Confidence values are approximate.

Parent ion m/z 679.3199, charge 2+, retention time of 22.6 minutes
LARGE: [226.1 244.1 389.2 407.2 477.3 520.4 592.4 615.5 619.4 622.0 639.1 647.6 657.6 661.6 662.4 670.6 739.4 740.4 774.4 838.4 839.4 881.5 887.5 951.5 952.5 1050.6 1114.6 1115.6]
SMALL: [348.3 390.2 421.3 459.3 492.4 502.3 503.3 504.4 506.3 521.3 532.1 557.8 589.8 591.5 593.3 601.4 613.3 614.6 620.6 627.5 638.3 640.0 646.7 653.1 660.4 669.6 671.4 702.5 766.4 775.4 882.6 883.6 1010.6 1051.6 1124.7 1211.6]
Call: DKYIVM(+15.99)DENSK
Confidence: secure
Elemental formula: C57H92N14O22S
Precursor error: +1.6 ppm
Share of listed intensity explained: 71%
Backbone bonds with an ion: 10 of 10
Observed mass: 1356.625 Da
Ions assigned: 226.1 b2-H2O+; 244.1 b2+; 348.3 y3+; 389.2 b3-H2O+; 407.2 b3+; 459.3 y4-H2O+; 477.3 y4+; 492.4 a4+; 502.3 b4-H2O+; 503.3 b4-NH3+; 520.4 b4+; 521.3 b4+ isotope; 557.8 y9++; 591.5 a5+; 592.4 y5+; 593.3 y5+ isotope; 601.4 b5-H2O+; 619.4 b5+; 620.6 b5+ isotope; 622.0 y10++; 670.6 prec-H2O++; 739.4 y6+; 740.4 y6+ isotope; 766.4 b6+; 838.4 y7+; 839.4 y7+ isotope; 881.5 b7+; 882.6 b7+ isotope; 951.5 y8+; 952.5 y8+ isotope; 1010.6 b8+; 1114.6 y9+; 1115.6 y9+ isotope; 1124.7 b9+; 1211.6 b10+

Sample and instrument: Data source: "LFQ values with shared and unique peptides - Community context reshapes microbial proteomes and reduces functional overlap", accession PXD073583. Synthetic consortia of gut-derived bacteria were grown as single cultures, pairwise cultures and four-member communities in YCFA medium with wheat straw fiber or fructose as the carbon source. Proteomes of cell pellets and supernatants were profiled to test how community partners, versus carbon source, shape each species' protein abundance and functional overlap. Cell pellets sonicated, proteins separated by SDS-PAGE with in-gel digestion, or S-Trap plus basic pH reversed-phase fractionation for pairwise pellets; supernatants enriched with StrataClean beads then gel. C18 nanoLC, CID data-dependent MS/MS on LTQ Orbitrap, Velos Pro or Elite. Recorded for this sample: medium: YCFA medium. Peptides were produced with trypsin as the protease. Acquired with CID fragmentation. Expect fragment mass errors of up to 0.5 m/z.